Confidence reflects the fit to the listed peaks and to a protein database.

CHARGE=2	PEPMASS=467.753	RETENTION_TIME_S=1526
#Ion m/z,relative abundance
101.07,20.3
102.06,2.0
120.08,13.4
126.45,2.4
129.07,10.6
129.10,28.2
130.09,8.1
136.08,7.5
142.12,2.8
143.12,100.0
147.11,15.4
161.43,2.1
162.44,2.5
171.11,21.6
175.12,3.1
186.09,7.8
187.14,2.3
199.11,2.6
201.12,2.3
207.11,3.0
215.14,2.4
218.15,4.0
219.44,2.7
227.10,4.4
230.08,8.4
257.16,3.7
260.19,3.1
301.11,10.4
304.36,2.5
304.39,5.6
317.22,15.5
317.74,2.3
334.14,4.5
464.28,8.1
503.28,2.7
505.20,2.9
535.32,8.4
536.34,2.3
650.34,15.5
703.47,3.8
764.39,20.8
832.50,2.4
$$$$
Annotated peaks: 120.08 = immonium F | 129.10 = y1-H2O+ | 130.09 = y1-NH3+ | 143.12 = a2+ | 147.11 = y1+ | 171.11 = b2+ | 230.08 = ND internal | 257.16 = a3+ | 260.19 = y2+ | 301.11 = NDA internal | 317.22 = y3+ | 334.14 = DAF internal | 464.28 = y4+ | 535.32 = y5+ | 650.34 = y6+ | 764.39 = y7+
Shortlist:
- AVNDAFGIK, almost certain, 99%
Mods: none; Matched intensity: 72%; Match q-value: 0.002; Neutral mass: 933.491 Da; Residues the ladder does not order: A1-V2

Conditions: The sample is from Prorocentrum donghaiense. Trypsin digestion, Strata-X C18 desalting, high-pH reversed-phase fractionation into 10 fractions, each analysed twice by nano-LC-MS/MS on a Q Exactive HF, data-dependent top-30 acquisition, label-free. Sample conditions: material: cells (field phytoplankton); setting: coastal sea, dinoflagellate bloom area; extract: tryptic peptides, high-pH reversed-phase fraction. Digestion: trypsin. Fragment spectra were generated by HCD and measured on Q Exactive HF.